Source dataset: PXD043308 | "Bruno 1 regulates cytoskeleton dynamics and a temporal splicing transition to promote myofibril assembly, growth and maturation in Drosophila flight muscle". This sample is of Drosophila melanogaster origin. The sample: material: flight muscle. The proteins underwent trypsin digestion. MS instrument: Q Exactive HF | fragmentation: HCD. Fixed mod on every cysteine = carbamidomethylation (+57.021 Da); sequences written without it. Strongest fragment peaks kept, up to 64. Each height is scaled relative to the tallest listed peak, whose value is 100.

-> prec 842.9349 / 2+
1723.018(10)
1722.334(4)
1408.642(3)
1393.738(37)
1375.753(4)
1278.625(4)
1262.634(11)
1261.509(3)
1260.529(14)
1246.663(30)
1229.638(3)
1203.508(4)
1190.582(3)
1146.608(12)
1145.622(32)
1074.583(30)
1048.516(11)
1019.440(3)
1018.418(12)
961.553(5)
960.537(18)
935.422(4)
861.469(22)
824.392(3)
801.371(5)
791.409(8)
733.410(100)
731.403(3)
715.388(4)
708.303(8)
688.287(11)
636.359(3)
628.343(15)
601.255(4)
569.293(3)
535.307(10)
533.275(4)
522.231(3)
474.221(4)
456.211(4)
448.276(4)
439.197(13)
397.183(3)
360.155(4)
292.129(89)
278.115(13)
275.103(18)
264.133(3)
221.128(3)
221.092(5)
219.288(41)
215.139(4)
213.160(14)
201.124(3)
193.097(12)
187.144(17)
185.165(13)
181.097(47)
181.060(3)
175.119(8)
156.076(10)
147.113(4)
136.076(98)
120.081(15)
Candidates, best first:
  YQFTANVQPTSSTIK - 99%
Elemental formula: C75H117N19O25 | Theoretical neutral mass: 1683.8468 Da | Bond coverage: 11 of 14 | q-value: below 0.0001 | From protein: Apolipophorins (apolpp, Q9V496) | Organism: Drosophila melanogaster | Precursor neutral mass: 1683.855 Da | Order not shown by the fragments: Y1-Q2, S12-I14
Interpreted peaks: 120.081 [immonium F] | 136.076 [immonium Y] | 147.113 [y1] | 187.144 [TI-28 internal] | 215.139 [TI internal] | 264.133 [a2] | 275.103 [b2-17] | 292.129 [b2] | 439.197 [b3] | 448.276 [y4] | 474.221 [PTSST internal] | 522.231 [b4-18] | 535.307 [y5] | 636.359 [y6] | 708.303 [b6-17] | 733.410 [y7] | 824.392 [b7] | 861.469 [y8] | 935.422 [b8-17] | 960.537 [y9] | 1074.583 [y10] | 1145.622 [y11] | 1229.638 [y12-17] | 1246.663 [y12] | 1393.738 [y13] | 1408.642 [b13-17]